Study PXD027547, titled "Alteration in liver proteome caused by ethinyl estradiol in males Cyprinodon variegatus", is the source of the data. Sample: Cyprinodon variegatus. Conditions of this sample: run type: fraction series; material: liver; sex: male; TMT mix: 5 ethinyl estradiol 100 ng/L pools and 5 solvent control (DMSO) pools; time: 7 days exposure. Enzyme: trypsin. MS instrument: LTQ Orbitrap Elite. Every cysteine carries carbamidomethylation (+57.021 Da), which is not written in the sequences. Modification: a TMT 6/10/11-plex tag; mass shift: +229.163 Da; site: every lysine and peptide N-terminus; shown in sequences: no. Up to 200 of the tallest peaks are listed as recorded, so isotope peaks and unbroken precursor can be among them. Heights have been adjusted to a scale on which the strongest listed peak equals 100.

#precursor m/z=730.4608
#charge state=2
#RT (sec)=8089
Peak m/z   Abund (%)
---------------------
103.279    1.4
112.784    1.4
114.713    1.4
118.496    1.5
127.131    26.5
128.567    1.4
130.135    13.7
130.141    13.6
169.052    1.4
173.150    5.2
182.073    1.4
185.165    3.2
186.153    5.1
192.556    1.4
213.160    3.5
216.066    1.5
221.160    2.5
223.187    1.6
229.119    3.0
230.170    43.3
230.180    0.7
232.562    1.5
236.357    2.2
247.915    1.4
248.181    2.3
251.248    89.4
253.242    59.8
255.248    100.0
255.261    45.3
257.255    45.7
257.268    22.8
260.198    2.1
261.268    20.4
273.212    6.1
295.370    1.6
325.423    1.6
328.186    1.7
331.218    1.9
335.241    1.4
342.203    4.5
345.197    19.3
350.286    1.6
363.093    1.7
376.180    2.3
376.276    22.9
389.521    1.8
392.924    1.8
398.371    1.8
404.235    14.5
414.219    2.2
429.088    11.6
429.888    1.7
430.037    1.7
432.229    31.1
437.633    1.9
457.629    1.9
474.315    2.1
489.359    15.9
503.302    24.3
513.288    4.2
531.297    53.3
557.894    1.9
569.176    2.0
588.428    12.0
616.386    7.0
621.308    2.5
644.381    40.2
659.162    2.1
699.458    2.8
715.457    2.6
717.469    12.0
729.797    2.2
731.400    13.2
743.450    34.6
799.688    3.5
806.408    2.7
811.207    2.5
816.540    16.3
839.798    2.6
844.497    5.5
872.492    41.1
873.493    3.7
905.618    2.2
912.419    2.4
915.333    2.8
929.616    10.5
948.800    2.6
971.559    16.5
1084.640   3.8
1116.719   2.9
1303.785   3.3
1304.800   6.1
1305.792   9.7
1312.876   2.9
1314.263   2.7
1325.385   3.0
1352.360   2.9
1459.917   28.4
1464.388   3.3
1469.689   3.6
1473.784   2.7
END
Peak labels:
m/z 376.276: y1 +K
m/z 489.359: y2 +L
m/z 588.428: y3 +V
m/z 717.469: y4 +E
m/z 816.540: y5 +V
m/z 929.616: y6 +I
m/z 345.197: b1 +D
m/z 432.229: b2 +S
m/z 531.297: b3 +V
m/z 644.381: b4 +I
m/z 743.450: b5 +V
m/z 872.492: b6 +E
m/z 971.559: b7 +V
m/z 1084.640: b8 +L
m/z 699.458: y4-H2O
m/z 414.219: b2-H2O
m/z 513.288: b3-H2O
m/z 404.235: a2
m/z 503.302: a3
m/z 616.386: a4
m/z 715.457: a5
m/z 844.497: a6
m/z 1459.917: parent
m/z 328.186: internal VEV
m/z 342.203: internal IVE
m/z 230.170: cleaved tag
m/z 127.131: reporter
m/z 130.135: reporter
m/z 130.141: reporter
m/z 873.493: b6 isotope
Candidates, best first:
1) DSVIVEVLK | 0.99
Chemical formula: C61[13C]8H120N12[15N]2O19 | Intensity explained: 48% | Backbone bonds with an ion: 8 of 8 | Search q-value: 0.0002 | From protein: Fatty-acid amide hydrolase 1 (A0A3Q2CBK4) | Protein positions: 156-164 | Protein's organism: Cyprinodon variegatus | Residues whose order the peaks leave open: none